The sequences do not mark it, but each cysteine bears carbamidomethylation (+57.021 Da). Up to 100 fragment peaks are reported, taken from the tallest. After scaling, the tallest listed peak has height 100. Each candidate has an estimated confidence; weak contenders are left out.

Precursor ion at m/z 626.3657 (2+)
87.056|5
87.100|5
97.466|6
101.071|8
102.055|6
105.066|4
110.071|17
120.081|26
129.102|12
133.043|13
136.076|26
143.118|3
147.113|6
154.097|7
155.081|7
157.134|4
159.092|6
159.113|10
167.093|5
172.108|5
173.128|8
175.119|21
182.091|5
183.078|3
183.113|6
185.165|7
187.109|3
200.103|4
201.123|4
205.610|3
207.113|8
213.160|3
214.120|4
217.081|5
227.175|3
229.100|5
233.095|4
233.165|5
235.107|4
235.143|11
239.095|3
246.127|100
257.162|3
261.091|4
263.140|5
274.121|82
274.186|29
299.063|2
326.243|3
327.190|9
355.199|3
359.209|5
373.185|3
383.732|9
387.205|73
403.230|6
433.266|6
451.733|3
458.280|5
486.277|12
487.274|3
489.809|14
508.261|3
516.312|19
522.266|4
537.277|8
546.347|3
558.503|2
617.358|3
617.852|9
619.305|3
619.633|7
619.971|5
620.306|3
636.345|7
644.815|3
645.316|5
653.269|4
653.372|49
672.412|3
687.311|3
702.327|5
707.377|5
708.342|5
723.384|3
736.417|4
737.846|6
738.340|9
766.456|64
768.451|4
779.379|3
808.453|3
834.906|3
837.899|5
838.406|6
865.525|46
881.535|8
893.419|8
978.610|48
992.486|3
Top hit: CLLVLHLEVR
Match confidence: secure
Calculated mass: 1250.7169 Da
Precursor error: -0.1 ppm
Share of listed intensity explained: 64%
Bond coverage: 9 of 9
Protein match: Exocyst complex component 4 (EXOC4, Q96A65)
Organism: Homo sapiens
Measured neutral mass: 1250.717 Da
Order not fixed by the main ion series: none
Identified fragments: 102.06 (immonium E); 110.07 (immonium H); 133.04 (a1); 175.12 (y1); 185.17 (int(LV-CO)); 213.16 (int(LV)); 227.18 (int(LL)); 246.13 (a2); 257.16 (y2-NH3); 274.12 (b2); 274.19 (y2); 326.24 (int(LLV)); 327.19 (y5 2+); 359.21 (a3); 383.73 (y6 2+); 387.21 (b3); 403.23 (y3); 433.27 (y7 2+); 458.28 (a4); 486.28 (b4); 487.27 (b4 isotope); 489.81 (y8 2+); 516.31 (y4); 546.35 (y9 2+); 617.36 (parent-H2O 2+); 617.85 (parent-NH3 2+); 636.35 (y5-NH3); 653.37 (y5); 736.42 (b6); 766.46 (y6); 865.53 (y7); 978.61 (y8)

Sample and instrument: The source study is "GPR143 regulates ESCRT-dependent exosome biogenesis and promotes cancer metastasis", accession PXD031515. The biological source of the sample is Homo sapiens. MS instrument: Q Exactive.